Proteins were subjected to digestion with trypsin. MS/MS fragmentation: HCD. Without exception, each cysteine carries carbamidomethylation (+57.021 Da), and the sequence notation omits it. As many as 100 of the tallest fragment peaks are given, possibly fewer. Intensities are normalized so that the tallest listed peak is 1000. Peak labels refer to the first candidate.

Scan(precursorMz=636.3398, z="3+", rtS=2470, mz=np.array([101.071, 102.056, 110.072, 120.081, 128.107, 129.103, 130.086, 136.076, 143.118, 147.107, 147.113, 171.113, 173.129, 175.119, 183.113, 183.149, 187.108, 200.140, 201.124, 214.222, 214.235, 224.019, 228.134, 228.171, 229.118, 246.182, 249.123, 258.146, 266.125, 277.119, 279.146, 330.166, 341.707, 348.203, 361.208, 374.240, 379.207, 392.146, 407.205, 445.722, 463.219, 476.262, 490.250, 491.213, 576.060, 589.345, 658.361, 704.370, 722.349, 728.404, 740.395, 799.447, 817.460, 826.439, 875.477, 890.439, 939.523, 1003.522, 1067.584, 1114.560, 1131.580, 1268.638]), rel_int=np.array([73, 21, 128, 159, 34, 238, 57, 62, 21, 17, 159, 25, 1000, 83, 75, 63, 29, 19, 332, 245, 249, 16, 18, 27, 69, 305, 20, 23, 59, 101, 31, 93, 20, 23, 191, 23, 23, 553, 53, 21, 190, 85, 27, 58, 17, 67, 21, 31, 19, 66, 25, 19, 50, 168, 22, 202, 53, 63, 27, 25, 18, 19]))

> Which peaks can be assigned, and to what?
147.113 -> y1+ +K, 374.240 -> y3+ +NL, 722.349 -> y6+ +SM(+15.99)N, 890.439 -> y8+ +PA, 445.722 -> y8++, 1003.522 -> y9+ +L, 1131.580 -> y10+ +Q, 1268.638 -> y11+ +H, 201.124 -> b2+ +TV, 330.166 -> b3+ +E, 129.103 -> y1-H2O+, 130.086 -> y1-NH3+, 826.439 -> y8-CH4SO+, 939.523 -> y9-CH4SO+, 1067.584 -> y10-CH4SO+, 1114.560 -> y10-NH3+, 183.113 -> b2-H2O+, 173.129 -> a2+, 348.203 -> int(PIH), 379.207 -> int(IHQ), 476.262 -> int(PIHQ), 589.345 -> int(PIHQL), 101.071 -> imm Q, 102.056 -> imm E, 110.072 -> imm H

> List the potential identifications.
TVEVPIHQLPASM(+15.99)NNLK
Confidence: secure

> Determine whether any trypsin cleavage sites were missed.
None present.